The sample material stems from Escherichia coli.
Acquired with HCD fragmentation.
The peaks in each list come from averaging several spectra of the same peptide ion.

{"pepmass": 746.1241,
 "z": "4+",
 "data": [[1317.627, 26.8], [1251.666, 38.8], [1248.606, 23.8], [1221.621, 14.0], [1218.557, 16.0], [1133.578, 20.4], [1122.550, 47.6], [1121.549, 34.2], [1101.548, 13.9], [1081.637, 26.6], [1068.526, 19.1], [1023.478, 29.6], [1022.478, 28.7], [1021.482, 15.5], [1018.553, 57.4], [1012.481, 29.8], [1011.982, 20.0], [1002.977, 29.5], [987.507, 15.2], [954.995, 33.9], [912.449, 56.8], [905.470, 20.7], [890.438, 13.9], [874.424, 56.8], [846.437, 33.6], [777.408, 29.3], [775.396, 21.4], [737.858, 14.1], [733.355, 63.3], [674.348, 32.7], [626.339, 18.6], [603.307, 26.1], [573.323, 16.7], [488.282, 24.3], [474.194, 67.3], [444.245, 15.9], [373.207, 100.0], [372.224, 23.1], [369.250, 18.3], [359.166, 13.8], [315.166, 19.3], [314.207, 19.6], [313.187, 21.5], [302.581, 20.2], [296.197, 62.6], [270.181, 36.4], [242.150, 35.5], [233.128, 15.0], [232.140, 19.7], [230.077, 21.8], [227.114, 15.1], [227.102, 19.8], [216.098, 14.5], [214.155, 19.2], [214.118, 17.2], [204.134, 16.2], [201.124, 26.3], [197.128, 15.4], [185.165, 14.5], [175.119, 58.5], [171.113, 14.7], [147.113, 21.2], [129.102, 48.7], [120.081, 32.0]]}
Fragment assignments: 120.081 imm. F | 129.102 y1-H2O | 147.113 y1 | 296.197 SLI-H2O internal | 314.207 SLI internal | 373.207 y3 | 444.245 b4 | 573.323 y5 | 674.348 y12 2+ | 733.355 y6 | 775.396 b7 | 846.437 y7 | 1002.977 b18-H2O 2+ | 1011.982 b18 2+ | 1012.481 b18 2+ iso1 | 1068.526 b19 2+ | 1122.550 b10 | 1248.606 b22 2+
ID: LKSDPYAFEAQMRPETASLIC[+57.0215]SLPEK
ID confidence: high
Also possible: none found
Modified residues: carbamidomethylation on C21
Chemical formula: C131H209N33O42S2
Theoretical neutral mass: 2980.4674 Da
Bonds covered: 11 of 25